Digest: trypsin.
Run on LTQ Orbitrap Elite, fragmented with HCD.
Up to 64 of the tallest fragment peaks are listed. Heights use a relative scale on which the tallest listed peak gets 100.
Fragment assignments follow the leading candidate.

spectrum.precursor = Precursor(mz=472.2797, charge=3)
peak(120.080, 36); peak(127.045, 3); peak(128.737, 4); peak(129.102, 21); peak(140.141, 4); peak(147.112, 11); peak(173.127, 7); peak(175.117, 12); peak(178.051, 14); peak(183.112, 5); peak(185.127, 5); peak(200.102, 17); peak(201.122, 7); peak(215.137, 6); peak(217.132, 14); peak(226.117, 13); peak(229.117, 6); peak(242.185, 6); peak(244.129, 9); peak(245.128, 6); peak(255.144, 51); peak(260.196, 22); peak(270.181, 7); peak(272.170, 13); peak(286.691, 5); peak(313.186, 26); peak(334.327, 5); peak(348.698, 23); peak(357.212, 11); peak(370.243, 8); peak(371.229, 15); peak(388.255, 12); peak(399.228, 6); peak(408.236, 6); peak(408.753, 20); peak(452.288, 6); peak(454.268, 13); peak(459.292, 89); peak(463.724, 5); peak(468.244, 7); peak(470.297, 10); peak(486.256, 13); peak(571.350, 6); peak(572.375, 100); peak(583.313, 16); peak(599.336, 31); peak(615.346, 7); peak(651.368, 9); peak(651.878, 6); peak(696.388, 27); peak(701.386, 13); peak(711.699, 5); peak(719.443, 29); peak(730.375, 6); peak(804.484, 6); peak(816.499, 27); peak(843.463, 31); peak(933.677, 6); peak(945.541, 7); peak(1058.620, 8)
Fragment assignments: 147.112 is y1, 260.196 is y2, 388.255 is y3, 459.292 is y4, 572.375 is y5, 286.691 is y5++, 719.443 is y6, 816.499 is y7, 408.753 is y7++, 945.541 is y8, 1058.620 is y9, 229.117 is b2, 357.212 is b3, 470.297 is b4, 599.336 is b5, 696.388 is b6, 348.698 is b6++, 843.463 is b7, 129.102 is y1-H2O, 242.185 is y2-H2O, 370.243 is y3-H2O, 371.229 is y3-NH3, 452.288 is b4-H2O, 201.122 is a2, 185.127 is internal LA, 200.102 is internal AQ, 217.132 is internal PF-CO, 244.129 is internal DK, 245.128 is internal PF, 313.186 is internal LAQ, 486.256 is internal DKLE, 120.080 is immonium F
Rank 1: LDKLEPFLAQLK
Confidence in the match: 0.99
Mods: none; Formula: C67H111N15O18; Error: -4.2 ppm; Intensity explained: 72%; Order not shown by the fragments: L1-D2